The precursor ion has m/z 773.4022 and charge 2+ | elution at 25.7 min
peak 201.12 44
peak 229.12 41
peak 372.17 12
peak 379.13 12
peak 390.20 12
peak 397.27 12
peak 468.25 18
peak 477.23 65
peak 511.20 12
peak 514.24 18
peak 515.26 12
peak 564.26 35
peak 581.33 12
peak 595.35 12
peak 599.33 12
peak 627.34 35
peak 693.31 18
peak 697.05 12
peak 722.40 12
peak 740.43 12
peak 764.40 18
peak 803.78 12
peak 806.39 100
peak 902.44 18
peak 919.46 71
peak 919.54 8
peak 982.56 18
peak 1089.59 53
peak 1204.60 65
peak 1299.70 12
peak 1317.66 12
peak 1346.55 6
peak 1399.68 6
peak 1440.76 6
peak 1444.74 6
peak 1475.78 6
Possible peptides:
1) DLLDGLLLESSENK: 99%
Modified residues: none
Molecular formula: C66H112N16O26
Calculated monoisotopic mass: 1544.7934 Da
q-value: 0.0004
Neutral mass: 1544.790 Da
Residues whose order the peaks leave open: D1-L2, E12-N13
Annotation: 201.12 = a2, 229.12 = b2, 390.20 = y3, 477.23 = y4, 514.24 = b5, 564.26 = y5, 627.34 = b6, 693.31 = y6, 722.40 = b7-H2O, 764.40 = parent-H2O++, 806.39 = y7, 902.44 = y8-NH3, 919.46 = y8, 982.56 = b9, 1089.59 = y10, 1204.60 = y11, 1299.70 = y12-H2O, 1317.66 = y12, 1399.68 = b13

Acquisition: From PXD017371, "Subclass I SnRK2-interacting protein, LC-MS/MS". The sample originates from Arabidopsis thaliana. Recorded for this sample: material: seedlings, GFP immunoprecipitate; extract: anti-GFP co-immunoprecipitation. The enzyme used for digestion was trypsin. Instrument | TripleTOF 5600.